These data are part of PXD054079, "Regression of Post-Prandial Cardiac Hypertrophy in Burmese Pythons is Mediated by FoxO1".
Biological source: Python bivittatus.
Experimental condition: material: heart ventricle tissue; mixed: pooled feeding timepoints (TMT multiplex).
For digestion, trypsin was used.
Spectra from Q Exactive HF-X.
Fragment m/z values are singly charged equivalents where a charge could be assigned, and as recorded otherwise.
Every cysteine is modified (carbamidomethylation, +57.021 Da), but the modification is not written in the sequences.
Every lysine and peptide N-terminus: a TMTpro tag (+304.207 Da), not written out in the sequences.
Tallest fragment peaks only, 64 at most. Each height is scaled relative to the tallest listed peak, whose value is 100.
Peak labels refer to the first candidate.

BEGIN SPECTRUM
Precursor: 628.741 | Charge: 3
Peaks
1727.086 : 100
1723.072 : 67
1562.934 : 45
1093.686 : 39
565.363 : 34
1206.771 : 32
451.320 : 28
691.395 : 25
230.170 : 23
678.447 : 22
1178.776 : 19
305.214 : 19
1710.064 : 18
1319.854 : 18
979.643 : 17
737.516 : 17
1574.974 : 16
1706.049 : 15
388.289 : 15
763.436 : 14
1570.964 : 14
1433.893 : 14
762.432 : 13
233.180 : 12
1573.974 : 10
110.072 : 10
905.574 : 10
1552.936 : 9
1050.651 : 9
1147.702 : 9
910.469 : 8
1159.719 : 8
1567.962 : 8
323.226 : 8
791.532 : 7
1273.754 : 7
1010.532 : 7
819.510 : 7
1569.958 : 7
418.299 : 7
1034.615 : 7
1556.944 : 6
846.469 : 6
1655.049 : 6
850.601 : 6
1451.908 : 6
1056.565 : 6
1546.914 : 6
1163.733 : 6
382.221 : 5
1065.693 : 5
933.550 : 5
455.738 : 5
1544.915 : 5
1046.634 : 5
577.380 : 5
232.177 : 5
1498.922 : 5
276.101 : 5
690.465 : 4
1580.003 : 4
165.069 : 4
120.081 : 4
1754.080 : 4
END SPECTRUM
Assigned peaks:
1093.686  b4
565.363  y2
1206.771  b5
451.320  y1
678.447  y3
1178.776  a5
305.214  intact tag
1319.854  b6
979.643  b3
737.516  b1
1433.893  b7
905.574  y5
1147.702  y7
791.532  y4
1034.615  y6
850.601  b2
1065.693  a4
Possible peptides:
#1 KLENLLNK | 99%
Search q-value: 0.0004
Taxon: Python bivittatus
Stretches of unproven order: none